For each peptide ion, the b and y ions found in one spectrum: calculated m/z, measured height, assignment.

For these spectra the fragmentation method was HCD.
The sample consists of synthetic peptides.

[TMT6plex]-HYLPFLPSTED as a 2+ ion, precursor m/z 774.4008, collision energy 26
263.087, 20 (y2+)
364.135, 30 (y3+)
367.229, 20 (b1+)
444.252, 70 (b5++)
500.795, 90 (b6++)
530.292, 60 (b2+)
548.220, 579 (y5+)
549.321, 20 (b7++)
643.377, 350 (b3+)
661.304, 70 (y6+)
707.882, 20 (b10++)
887.498, 190 (b5+)
905.425, 100 (y8+)
1000.582, 999 (b6+)
1184.667, 30 (b8+)

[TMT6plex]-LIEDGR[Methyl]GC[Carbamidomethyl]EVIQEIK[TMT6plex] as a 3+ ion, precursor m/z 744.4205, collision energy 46
343.254, 969 (b1+)
376.276, 999 (y1+)
456.338, 420 (b2+)
464.277, 40 (b6++)
489.360, 470 (y2+)
572.803, 40 (b8++)
585.381, 280 (b3+)
618.402, 320 (y3+)
637.324, 330 (b9++)
686.858, 140 (b10++)
700.408, 619 (b4+)
743.400, 90 (b11++)
746.461, 260 (y4+)
757.429, 190 (b5+)
766.427, 120 (y11++)
807.430, 50 (b12++)
859.545, 170 (y5+)
958.613, 50 (y6+)
1273.641, 60 (b9+)
1304.708, 30 (y9+)

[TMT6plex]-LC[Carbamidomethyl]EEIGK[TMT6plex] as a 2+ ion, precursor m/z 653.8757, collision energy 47
343.254, 999 (b1+)
376.276, 410 (y1+)
433.297, 959 (y2+)
503.285, 549 (b2+)
546.381, 410 (y3+)
632.328, 639 (b3+)
675.424, 170 (y4+)
761.370, 849 (b4+)
804.466, 100 (y5+)
874.454, 110 (b5+)
931.476, 50 (b6+)
964.497, 90 (y6+)

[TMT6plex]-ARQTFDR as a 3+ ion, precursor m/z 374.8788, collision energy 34
175.119, 999 (y1+)
219.111, 60 (y3++)
229.158, 250 (b2++)
269.635, 30 (y4++)
290.146, 220 (y2+)
293.187, 60 (b3++)
301.207, 140 (b1+)
343.711, 110 (b4++)
417.245, 110 (b5++)
437.214, 400 (y3+)
457.308, 160 (b2+)
474.759, 719 (b6++)
538.262, 300 (y4+)
666.321, 90 (y5+)

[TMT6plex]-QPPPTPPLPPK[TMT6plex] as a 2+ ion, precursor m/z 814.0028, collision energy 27
358.229, 460 (b1+)
376.276, 40 (y1+)
439.289, 100 (y6++)
455.282, 60 (b2+)
473.328, 20 (y2+)
538.339, 20 (y8++)
570.381, 240 (y3+)
586.866, 210 (y9++)
635.392, 999 (y10++)
750.435, 60 (b5+)
780.518, 20 (y5+)
877.571, 130 (y6+)
1057.624, 50 (b8+)
1075.671, 30 (y8+)
1172.724, 30 (y9+)
1269.777, 130 (y10+)